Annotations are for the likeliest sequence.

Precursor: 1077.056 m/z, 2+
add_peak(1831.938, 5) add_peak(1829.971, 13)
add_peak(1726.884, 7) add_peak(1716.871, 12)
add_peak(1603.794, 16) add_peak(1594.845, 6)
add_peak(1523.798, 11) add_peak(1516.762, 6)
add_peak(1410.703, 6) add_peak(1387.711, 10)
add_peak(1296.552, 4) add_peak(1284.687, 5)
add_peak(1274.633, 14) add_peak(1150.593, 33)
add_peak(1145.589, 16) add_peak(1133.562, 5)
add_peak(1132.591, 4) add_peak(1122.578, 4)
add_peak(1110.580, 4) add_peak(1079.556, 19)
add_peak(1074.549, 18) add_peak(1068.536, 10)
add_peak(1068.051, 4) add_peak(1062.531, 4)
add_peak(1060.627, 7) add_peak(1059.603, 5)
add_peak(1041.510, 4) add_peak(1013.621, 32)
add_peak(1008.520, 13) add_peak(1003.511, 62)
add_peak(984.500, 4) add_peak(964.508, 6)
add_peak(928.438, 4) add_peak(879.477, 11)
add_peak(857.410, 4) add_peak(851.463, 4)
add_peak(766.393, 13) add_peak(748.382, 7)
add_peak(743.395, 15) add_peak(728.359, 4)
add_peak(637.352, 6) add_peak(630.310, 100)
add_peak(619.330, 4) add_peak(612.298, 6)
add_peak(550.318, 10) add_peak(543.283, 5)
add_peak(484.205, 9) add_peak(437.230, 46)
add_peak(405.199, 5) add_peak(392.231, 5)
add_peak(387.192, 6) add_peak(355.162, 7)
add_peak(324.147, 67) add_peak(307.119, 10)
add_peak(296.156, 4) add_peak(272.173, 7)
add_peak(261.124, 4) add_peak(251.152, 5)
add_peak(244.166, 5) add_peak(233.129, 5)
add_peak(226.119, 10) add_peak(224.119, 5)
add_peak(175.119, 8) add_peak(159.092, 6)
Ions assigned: 405.199 is y3 | 630.310 is y5 | 743.395 is y6 | 1003.511 is y8 | 1074.549 is y9 | 1145.589 is y10 | 1274.633 is y11 | 1387.711 is y12 | 1516.762 is y13 | 1603.794 is y14 | 1716.871 is y15 | 1829.971 is y16 | 324.147 is b2 | 437.230 is b3 | 550.318 is b4 | 637.352 is b5 | 766.393 is b6 | 879.477 is b7 | 1008.520 is b8 | 1079.556 is b9 | 1150.593 is b10 | 1410.703 is b12 | 1523.798 is b13 | 387.192 is y3-H2O | 612.298 is y5-H2O | 619.330 is b5-H2O | 748.382 is b6-H2O | 1132.591 is b10-H2O | 296.156 is a2 | 1068.051 is precursor-H2O++ | 1068.536 is precursor-NH3++ | 226.119 is int PQ | 233.129 is int PY-CO | 251.152 is int HL | 261.124 is int PY | 355.162 is int PQE | 484.205 is int PQEE | 728.359 is int PYLPQE | 159.092 is W immonium
Peptide call: WHLLSELEAAPYLPQEEK, 0.99
Share of listed intensity explained: 80%
Observed mass: 2152.097 Da
Residues the ladder does not order: W1-H2, P11-Y12, P14-Q15, E16-K18

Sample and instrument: Material from Homo sapiens was analysed. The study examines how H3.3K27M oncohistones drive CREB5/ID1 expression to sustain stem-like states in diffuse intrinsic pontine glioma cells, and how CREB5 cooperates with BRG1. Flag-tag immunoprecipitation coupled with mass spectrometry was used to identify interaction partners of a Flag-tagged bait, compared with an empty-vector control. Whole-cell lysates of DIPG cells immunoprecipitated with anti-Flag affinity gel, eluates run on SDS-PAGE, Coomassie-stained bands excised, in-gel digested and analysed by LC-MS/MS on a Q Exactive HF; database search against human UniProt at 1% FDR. Conditions of this sample: material: anti-Flag immunoprecipitate from whole-cell lysate; extract: Flag affinity pull-down, SDS-PAGE gel bands. Protease used: trypsin. For these measurements the instrument was Q Exactive HF and fragmentation was done by HCD.